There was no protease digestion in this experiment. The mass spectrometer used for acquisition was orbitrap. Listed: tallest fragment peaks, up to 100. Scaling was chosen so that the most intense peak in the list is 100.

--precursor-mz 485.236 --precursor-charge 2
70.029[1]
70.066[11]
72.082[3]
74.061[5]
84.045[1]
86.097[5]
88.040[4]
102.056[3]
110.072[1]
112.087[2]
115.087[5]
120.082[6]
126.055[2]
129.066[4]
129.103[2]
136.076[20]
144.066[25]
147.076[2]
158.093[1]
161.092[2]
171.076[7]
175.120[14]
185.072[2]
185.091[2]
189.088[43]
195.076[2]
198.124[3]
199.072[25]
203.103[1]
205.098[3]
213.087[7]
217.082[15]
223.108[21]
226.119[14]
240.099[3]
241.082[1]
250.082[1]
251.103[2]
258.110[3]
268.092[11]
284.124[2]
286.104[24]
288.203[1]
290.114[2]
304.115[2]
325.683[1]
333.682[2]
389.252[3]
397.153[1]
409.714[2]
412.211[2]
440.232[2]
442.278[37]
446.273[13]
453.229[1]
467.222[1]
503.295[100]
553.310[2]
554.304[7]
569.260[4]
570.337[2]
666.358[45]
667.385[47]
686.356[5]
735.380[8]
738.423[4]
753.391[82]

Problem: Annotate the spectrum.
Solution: 175.120 y1 | 288.203 y2 | 389.252 y3 | 446.273 y4 | 503.295 y5 | 666.358 y6 | 333.682 y6^2+ | 753.391 y7 | 217.082 b2 | 304.115 b3 | 158.093 y1-NH3 | 735.380 y7-H2O | 199.072 b2-H2O | 286.104 b3-H2O | 88.040 a1 | 189.088 a2 | 223.108 internal-SY-CO | 251.103 internal-SY | 74.061 imm(T) | 86.097 imm(L/I) | 112.087 imm(R-NH3) | 136.076 imm(Y)

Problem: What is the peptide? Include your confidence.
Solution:
- DTSYGGTLR, probability 0.99

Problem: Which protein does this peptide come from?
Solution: PABIR family member 2 (PABIR2, Q7Z309), residues 13 to 21.